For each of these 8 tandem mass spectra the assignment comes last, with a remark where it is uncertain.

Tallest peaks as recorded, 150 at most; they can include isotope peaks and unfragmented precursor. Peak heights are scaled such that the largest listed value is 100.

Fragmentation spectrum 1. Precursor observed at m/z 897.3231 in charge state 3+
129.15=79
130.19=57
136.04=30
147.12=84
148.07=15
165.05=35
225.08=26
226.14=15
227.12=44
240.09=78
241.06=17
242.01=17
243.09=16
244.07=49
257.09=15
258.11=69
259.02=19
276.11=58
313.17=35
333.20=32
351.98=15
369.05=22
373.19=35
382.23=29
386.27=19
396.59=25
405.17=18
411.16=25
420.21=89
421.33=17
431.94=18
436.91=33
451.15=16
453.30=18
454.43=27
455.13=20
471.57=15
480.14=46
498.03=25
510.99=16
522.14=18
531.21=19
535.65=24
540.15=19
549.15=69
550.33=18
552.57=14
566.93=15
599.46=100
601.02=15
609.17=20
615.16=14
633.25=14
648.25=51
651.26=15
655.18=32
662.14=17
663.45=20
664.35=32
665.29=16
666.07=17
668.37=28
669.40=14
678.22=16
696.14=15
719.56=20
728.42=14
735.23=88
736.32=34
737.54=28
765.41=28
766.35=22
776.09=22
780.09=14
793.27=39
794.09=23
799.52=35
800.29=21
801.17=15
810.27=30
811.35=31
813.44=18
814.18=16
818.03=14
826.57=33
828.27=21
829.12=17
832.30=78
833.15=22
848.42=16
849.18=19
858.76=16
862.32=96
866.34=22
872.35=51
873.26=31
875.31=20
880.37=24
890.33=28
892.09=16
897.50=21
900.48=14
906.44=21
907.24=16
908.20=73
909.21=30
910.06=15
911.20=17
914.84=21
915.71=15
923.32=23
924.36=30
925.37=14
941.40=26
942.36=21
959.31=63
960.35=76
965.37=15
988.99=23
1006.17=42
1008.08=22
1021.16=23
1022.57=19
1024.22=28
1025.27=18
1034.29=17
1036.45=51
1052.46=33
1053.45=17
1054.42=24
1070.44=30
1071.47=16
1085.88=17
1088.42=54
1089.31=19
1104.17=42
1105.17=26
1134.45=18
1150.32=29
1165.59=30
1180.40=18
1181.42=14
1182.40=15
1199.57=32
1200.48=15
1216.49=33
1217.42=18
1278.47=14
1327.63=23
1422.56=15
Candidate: SRS(+79.97)S(+79.97)S(+79.97)EDDIEQQESHSVESGEK - 98%
Theoretical neutral mass: 2688.9467 Da
Precursor mass error: +0.3 ppm
Source protein: Nucleolar MIF4G domain-containing protein 1 (Nom1, Q3UFM5)
Matched peaks: 420.21 = y4, 735.23 = y7, 147.12 = y1, 549.15 = y5, 959.31 = y9, 276.11 = y2, 1088.42 = y10, 648.25 = y6, 872.35 = y8, 244.07 = b2, 480.14 = b4-H3PO4 or y9++, 1006.17 = b8-H3PO4, 1104.17 = b8, 313.17 = b3-H3PO4, 373.19 = b5++, 736.32 = y7 isotope, 1216.49 = y11, 333.20 = y3, 873.26 = y8 isotope, 1070.44 = y10-H2O, 941.40 = y9-H2O, 1105.17 = b8 isotope, 411.16 = b3, 866.34 = b13++, 609.17 = b9++ or y11++, 1089.31 = y10 isotope, 531.21 = y5-H2O, 550.33 = y5 isotope, 1217.42 = y11 isotope, 421.33 = y4 isotope, 552.57 = b8++

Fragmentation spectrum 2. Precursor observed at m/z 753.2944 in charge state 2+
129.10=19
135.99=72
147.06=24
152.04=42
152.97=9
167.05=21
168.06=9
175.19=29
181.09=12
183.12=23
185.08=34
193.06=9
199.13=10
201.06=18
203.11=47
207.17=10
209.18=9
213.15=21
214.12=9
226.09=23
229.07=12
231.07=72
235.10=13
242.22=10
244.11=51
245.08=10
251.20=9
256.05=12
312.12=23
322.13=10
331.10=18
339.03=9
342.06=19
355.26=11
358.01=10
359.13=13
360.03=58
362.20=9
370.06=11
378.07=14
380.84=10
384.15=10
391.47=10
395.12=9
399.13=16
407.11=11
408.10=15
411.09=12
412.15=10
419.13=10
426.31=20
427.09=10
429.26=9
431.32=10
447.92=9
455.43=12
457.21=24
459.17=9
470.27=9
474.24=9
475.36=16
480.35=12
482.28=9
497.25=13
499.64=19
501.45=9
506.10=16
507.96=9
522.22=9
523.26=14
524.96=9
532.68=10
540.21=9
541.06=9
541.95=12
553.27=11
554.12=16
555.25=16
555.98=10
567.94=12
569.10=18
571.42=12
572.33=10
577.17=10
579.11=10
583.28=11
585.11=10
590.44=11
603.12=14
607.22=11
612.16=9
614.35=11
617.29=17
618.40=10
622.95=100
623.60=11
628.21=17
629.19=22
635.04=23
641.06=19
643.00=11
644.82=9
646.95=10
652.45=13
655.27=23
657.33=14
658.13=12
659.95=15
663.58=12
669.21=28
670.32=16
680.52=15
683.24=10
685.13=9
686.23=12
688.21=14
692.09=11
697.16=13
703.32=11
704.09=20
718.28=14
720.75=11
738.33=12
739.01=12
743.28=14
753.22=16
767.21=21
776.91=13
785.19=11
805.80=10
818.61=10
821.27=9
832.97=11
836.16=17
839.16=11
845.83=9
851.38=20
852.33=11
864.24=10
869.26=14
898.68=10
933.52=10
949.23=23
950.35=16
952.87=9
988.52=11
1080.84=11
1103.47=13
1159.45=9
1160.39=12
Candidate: TEEVLS(+79.97)PDGS(+79.97)PSK - 70%; or TEEVLS(+79.97)PDGSPS(+79.97)K - 25%
Positional isomers that this scan does not fully resolve.
Source protein: Gamma-adducin (Add3, Q9QYB5)
Matched peaks (first sequence): 231.07 = b2, 360.03 = b3, 203.11 = a2, 669.21 = y7-H3PO4, 457.21 = y5-H3PO4, 147.06 = y1, 767.21 = y7, 342.06 = b3-H2O, 331.10 = y3, 836.16 = b7 or y8-H3PO4, 555.25 = y5, 738.33 = b7-H3PO4, 459.17 = b4

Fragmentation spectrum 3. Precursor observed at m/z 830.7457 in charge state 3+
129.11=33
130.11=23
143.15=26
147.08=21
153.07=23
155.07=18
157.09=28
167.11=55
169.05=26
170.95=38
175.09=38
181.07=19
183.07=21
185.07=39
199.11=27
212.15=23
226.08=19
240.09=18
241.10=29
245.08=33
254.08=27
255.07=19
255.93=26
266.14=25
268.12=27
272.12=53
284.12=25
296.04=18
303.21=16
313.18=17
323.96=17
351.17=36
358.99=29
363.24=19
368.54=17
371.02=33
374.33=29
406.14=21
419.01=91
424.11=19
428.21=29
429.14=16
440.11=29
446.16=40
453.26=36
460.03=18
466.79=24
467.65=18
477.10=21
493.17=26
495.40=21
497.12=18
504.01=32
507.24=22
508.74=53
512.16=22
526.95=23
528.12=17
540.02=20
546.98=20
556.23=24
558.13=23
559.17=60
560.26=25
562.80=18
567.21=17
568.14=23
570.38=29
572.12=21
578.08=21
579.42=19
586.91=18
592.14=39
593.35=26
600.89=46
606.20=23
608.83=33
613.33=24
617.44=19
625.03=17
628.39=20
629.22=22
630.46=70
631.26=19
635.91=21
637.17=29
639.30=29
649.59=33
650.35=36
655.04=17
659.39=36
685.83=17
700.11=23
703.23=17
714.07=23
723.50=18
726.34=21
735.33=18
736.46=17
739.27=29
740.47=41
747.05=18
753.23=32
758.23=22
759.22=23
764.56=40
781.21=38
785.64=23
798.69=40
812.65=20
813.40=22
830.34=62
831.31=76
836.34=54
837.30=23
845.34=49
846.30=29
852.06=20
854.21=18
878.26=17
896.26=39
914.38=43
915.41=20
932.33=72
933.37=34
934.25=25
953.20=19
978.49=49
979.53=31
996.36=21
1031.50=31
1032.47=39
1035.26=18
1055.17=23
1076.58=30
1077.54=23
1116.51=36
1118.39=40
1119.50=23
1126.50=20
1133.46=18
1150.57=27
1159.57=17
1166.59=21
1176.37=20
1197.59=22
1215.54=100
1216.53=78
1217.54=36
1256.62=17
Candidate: not identified

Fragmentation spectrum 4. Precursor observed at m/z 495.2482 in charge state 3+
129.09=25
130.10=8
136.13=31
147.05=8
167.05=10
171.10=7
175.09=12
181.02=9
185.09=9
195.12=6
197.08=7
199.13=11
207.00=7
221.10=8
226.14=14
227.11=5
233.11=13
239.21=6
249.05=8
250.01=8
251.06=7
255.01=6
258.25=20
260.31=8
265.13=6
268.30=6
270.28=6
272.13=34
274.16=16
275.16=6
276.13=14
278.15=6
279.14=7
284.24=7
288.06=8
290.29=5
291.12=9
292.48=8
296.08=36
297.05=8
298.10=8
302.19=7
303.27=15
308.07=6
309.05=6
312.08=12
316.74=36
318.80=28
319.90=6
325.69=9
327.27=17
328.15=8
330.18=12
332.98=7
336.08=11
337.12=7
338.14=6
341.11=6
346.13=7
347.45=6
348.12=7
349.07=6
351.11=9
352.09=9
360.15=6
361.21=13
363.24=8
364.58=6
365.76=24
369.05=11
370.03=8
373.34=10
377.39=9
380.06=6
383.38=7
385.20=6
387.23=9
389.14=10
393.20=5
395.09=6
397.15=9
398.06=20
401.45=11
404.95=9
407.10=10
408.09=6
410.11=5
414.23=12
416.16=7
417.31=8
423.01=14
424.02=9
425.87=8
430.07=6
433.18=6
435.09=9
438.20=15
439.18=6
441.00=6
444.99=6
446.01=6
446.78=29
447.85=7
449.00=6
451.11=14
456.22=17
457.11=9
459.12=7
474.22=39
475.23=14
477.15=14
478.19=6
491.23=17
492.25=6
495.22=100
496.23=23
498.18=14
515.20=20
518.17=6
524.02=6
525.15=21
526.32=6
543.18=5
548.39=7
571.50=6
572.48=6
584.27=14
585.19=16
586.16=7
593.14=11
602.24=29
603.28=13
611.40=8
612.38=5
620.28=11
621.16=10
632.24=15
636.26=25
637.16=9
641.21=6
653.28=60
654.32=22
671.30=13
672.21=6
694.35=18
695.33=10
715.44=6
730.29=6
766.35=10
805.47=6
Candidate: KPTFQLSS(+79.97)PDRK - 90%; or KPTFQLS(+79.97)SPDRK - 5%
Positional isomers that this scan does not fully resolve.
Theoretical neutral mass: 1482.7232 Da
Precursor mass error: -0.3 ppm
Source protein: Deoxynucleotidyltransferase terminal-interacting protein 2 (Dnttip2, Q8R2M2)
Matched peaks (first sequence): 474.22 = b4, 602.24 = b5, 129.09 = y1-H2O, 258.25 = y4++, 515.20 = y4, 303.27 = y2, 226.14 = b2, 584.27 = y5-H3PO4 or b5-H2O, 475.23 = b4 isotope, 603.28 = b5 isotope, 147.05 = y1, 715.44 = b6

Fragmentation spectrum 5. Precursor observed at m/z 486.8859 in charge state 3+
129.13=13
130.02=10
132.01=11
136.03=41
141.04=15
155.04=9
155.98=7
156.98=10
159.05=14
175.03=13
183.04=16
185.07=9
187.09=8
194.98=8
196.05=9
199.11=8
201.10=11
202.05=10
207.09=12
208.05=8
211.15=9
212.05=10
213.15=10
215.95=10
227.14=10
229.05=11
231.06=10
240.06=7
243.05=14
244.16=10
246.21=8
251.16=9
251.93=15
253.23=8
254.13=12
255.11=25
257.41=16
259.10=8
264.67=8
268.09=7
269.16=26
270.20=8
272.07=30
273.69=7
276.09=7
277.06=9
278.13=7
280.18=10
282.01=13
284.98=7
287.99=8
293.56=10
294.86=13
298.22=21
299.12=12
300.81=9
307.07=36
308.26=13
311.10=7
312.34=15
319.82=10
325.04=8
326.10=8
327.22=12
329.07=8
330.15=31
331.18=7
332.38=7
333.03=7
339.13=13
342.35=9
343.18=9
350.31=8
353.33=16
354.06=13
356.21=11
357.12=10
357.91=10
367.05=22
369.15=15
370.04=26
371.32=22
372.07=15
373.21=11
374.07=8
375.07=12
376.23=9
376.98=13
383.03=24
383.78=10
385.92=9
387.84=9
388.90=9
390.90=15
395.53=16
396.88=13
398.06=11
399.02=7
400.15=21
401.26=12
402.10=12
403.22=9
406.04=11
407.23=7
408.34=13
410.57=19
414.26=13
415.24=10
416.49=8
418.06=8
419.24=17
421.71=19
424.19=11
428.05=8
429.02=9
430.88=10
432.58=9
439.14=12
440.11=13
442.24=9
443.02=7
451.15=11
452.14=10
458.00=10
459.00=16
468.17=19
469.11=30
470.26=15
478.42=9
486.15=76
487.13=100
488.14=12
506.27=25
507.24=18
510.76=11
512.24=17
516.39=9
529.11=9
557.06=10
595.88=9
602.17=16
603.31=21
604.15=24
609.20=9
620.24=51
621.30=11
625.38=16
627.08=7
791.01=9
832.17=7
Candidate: QAS(+79.97)MELVNSFPR - 99%
Theoretical neutral mass: 1457.6374 Da
Precursor mass error: -1.1 ppm
Source protein: Myc target protein 1 (Myct1, Q8R411)
Matched peaks: 620.24 = y5, 272.07 = y2, 506.27 = y4, 367.05 = b3, 400.15 = b4-H3PO4, 419.24 = y3, 175.03 = y1, 621.30 = y5 isotope, 627.08 = b5

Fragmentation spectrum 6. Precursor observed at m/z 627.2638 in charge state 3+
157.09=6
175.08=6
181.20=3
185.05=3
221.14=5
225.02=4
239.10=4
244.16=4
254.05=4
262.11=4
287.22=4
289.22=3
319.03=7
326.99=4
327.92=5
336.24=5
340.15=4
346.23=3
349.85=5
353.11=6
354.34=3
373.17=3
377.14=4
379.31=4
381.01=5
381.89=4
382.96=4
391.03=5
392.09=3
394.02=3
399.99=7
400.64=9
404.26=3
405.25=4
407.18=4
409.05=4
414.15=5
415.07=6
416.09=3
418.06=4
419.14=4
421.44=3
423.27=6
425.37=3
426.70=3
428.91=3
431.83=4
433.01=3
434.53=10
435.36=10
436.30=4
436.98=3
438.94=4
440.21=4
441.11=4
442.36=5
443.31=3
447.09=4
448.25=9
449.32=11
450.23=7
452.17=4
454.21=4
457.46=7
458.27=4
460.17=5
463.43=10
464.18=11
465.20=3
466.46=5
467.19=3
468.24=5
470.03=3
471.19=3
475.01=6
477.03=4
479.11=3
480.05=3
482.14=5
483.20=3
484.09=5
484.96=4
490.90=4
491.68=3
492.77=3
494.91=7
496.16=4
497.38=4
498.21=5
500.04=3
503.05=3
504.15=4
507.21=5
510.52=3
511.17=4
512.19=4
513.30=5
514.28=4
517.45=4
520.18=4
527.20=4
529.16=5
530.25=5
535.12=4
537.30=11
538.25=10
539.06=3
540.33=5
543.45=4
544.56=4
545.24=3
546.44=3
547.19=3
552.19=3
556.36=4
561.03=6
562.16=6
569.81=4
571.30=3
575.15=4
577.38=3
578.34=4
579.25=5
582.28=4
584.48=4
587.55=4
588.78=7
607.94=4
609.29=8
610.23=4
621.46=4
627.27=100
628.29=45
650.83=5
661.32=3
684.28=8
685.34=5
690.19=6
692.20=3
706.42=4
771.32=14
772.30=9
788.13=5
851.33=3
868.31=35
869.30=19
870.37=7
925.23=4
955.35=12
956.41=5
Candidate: GADHT(+79.97)PEHSPSFTNFR - 90%; or GADHTPEHS(+79.97)PSFTNFR - 5%
Positional isomers that this scan does not fully resolve.
Theoretical neutral mass: 1878.7686 Da
Precursor mass error: +0.5 ppm
Source protein: Bromodomain adjacent to zinc finger domain protein 1A (Baz1a, O88379)
Matched peaks (first sequence): 868.31 = y7, 869.30 = y7 isotope, 771.32 = y6, 955.35 = y8, 537.30 = y4, 464.18 = b5-H3PO4, 772.30 = y6 isotope, 684.28 = y5, 175.08 = y1, 562.16 = b5, 381.01 = b4, 788.13 = b7, 956.41 = y8 isotope, 685.34 = y5 isotope, 925.23 = b8, 465.20 = b5-H3PO4 isotope

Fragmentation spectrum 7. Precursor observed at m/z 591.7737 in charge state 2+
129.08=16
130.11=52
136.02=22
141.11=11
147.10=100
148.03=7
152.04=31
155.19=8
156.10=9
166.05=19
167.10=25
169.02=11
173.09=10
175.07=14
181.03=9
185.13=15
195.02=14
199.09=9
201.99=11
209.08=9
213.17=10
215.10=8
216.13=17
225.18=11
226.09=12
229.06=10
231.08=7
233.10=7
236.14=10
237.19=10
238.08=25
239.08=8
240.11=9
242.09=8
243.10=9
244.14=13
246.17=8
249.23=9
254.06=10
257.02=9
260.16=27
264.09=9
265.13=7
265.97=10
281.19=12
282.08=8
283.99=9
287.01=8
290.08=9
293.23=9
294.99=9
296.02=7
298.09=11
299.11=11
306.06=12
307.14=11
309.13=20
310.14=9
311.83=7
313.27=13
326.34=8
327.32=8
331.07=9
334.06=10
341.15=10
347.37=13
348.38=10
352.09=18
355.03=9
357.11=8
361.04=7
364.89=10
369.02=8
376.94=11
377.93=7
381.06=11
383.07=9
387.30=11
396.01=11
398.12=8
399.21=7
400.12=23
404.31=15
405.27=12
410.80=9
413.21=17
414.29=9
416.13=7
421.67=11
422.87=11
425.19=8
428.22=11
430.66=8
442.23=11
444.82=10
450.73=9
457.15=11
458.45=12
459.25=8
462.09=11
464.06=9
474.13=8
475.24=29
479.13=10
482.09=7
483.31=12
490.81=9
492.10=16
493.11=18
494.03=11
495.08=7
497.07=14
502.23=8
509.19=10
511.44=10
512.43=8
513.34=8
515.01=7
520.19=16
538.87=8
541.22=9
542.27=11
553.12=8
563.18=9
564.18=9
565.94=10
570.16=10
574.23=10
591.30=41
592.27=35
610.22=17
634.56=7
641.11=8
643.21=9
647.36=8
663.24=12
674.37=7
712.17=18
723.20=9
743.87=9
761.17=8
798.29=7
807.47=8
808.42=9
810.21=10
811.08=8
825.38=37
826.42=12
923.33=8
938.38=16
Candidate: Y(+79.97)ILS(+79.97)REIK isolated at M+1 - 80%; or another sequence or form - 20%
Matched peaks: 147.10 = y1, 825.38 = y6, 260.16 = y2, 938.38 = y7, 129.08 = y1-H2O, 826.42 = y6 isotope, 442.23 = a3, 243.10 = y2-NH3, 357.11 = b2

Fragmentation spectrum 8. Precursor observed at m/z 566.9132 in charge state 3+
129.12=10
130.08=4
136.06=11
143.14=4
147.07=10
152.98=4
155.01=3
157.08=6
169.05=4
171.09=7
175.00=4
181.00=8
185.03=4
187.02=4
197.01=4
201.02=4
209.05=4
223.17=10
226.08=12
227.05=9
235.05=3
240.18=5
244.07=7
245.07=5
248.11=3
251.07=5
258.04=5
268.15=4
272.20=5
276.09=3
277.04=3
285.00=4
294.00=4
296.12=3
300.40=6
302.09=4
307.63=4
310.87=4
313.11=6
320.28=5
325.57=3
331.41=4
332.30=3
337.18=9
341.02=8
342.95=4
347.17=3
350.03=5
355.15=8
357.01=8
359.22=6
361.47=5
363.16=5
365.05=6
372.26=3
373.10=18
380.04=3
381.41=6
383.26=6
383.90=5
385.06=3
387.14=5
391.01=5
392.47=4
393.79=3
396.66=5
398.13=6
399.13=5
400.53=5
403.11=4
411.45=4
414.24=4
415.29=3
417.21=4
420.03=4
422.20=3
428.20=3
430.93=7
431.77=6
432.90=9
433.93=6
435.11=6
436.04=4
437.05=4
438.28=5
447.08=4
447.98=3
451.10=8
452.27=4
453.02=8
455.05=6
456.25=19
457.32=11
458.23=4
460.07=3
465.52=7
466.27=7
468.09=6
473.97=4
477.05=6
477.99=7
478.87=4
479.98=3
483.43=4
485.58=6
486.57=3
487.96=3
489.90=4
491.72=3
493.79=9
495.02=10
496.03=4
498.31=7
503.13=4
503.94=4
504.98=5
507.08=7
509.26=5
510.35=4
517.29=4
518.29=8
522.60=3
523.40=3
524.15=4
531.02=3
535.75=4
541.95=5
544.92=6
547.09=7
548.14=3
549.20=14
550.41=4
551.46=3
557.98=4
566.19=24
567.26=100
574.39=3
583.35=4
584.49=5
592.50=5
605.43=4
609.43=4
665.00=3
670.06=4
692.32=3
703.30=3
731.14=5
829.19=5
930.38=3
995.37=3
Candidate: ENSSTSYTFKT(+79.97)PEK - 95%
Theoretical neutral mass: 1697.7186 Da
Precursor mass error: -0.5 ppm
Source protein: E3 SUMO-protein ligase RanBP2 (Ranbp2, Q9ERU9)
Matched peaks: 456.25 = y4-H3PO4, 373.10 = y3, 136.06 = Imm-Y, 147.07 = y1, 129.12 = y1-H2O, 244.07 = b2, 547.09 = y8++, 509.26 = b9++, 276.09 = y2, 930.38 = y7

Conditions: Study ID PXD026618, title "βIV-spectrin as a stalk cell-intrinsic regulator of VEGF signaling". The sample was sourced from Mus musculus. Measured on Orbitrap Fusion Lumos. Fragment m/z values are accurate only to about 0.5.